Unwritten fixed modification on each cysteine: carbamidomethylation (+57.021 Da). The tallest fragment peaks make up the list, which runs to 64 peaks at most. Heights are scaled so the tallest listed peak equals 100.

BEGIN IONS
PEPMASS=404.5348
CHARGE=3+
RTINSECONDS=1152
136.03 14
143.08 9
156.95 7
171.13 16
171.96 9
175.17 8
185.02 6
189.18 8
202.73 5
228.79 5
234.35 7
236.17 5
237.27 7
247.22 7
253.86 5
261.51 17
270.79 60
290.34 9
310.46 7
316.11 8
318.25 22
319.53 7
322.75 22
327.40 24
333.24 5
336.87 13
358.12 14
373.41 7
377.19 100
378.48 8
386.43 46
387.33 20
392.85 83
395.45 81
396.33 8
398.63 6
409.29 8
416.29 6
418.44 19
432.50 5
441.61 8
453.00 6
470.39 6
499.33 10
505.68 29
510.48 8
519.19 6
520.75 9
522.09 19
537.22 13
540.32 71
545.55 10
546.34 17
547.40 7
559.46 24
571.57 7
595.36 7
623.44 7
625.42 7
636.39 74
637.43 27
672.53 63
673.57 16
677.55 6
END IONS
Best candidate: SDKIDLYSDR [probable] / SDKIDIYSDR [outside chance]
The I/L forms fit the peaks equally well.
Measured neutral mass: 1210.583 Da; Residues the ladder does not order: S1-D2, I4-D5, D9-R10
Assigned peaks, assuming the first: 136.03 (imm. Y) | 175.17 (y1 or a2) | 270.79 (y4^2+) | 290.34 (y2) | 327.40 (y5^2+) | 336.87 (b6^2+) | 377.19 (y3) | 418.44 (b7^2+) | 441.61 (y7^2+) | 505.68 (y8^2+) | 510.48 (b9-H2O^2+) | 540.32 (y4) | 559.46 (b5) | 672.53 (b6) | 673.57 (b6 iso1)

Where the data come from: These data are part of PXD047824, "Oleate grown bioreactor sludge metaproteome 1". Experimental condition: organism: bioreactor sludge microbial community; material: anaerobic bioreactor sludge; treatment: oleate (C18:1); medium: oleate; extract: SDS-PAGE gel fraction, trypsin digest; method: nanoLC-MS/MS, LTQ-Orbitrap. The digest was prepared with trypsin. Fragmentation technique: CID. Fragment masses are of low resolution, good to about 0.5 m/z.